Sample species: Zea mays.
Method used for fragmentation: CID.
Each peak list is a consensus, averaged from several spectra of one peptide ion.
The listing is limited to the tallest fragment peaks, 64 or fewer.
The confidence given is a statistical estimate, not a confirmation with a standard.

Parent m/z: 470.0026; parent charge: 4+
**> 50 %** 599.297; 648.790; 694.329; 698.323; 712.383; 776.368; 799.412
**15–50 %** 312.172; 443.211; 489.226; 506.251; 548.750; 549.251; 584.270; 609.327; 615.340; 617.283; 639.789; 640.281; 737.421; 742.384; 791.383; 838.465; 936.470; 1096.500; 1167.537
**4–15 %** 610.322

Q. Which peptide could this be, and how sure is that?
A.
1. IIVGVVEAC(+57.02)HSLGVMHR (confidence 99%)

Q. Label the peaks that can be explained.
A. 799.412 (y7), 698.323 (y12++), 648.790 (y11++), 599.297 (y5), 776.368 (y14++), 712.383 (y6), 584.270 (y10++), 936.470 (y8), 640.281 (y11-NH3++), 443.211 (y3), 639.789 (y11-H2O++), 549.251 (y9++ isotope), 312.172 (y2), 548.750 (y9++), 1096.500 (y9), 1167.537 (y10)

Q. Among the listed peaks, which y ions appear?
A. y2, y3, y5, y6, y7, y8, y9, y10, y11, y12 and y14.

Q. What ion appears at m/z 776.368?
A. Identity of m/z 776.368: y14++ - the last 14 residues (GVVEACHSLGVMHR), charge 2+.